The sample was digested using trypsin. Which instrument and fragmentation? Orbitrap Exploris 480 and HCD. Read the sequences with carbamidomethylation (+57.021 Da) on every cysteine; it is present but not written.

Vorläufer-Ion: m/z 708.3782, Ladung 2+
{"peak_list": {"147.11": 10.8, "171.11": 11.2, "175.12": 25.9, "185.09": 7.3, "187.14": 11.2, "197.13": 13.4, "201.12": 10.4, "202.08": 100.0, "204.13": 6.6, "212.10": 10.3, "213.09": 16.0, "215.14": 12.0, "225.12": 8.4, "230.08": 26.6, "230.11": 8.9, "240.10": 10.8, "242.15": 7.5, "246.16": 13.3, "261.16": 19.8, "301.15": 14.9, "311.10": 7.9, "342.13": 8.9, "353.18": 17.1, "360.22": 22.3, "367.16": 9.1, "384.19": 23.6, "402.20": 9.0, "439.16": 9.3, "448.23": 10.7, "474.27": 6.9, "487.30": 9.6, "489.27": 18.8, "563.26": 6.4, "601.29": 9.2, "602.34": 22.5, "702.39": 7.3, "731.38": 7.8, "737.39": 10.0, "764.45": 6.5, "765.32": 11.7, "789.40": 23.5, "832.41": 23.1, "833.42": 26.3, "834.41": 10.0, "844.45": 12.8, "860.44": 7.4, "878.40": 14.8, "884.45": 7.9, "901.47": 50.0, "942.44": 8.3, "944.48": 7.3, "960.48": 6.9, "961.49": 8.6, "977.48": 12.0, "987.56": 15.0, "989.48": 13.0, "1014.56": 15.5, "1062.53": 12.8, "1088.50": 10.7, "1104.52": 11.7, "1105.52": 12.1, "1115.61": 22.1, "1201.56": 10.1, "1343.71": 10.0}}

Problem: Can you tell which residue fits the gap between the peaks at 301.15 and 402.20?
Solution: Here the gap is 101.05, a match for threonine (T) with its residue mass of 101.05.

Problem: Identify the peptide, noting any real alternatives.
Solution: {"SNVTLGGNAIEVGGK": "99%"}

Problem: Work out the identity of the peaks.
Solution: y1 = 147.11 | b2 = 202.08 | y2 = 204.13 | y3 = 261.16 | b3 = 301.15 | y4 = 360.22 | b4-H2O = 384.19 | b4 = 402.20 | y5 = 489.27 | y9 = 844.45 | y10-NH3 = 884.45 | y10 = 901.47 | y11 = 1014.56 | y12 = 1115.61

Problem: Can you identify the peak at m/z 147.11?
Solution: You are looking at y1 at m/z 147.11, which corresponds to the last residue (K), charge 1+.